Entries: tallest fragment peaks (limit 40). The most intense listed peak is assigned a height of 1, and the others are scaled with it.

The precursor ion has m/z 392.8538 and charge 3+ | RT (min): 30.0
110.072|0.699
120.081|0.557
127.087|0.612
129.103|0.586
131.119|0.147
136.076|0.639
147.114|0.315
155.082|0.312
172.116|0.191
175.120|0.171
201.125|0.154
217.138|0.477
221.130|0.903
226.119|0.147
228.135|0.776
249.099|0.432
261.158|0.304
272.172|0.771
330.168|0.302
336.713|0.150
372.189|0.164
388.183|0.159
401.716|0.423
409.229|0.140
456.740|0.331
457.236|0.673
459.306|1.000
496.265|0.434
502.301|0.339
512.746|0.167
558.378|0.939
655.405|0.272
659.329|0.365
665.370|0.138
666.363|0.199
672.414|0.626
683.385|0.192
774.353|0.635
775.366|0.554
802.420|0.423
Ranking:
* GPTFDYSHPR	0.99
Chemical formula: C53H73N15O16 | Theoretical neutral mass: 1175.5360 Da | Mass error: +3.1 ppm | Matched intensity: 38% | Protein: Beta-1,4-galactosyltransferase 3 (B4GALT3, O60512)
Fragment ions:
110.072	immonium H
120.081	immonium F
127.087	a2
136.076	immonium Y
155.082	b2
175.120	y1
228.135	a3
272.172	y2
330.168	y5++
409.229	y3
496.265	y4
659.329	y5
774.353	y6

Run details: organism=Homo sapiens. Fragmentation used: HCD.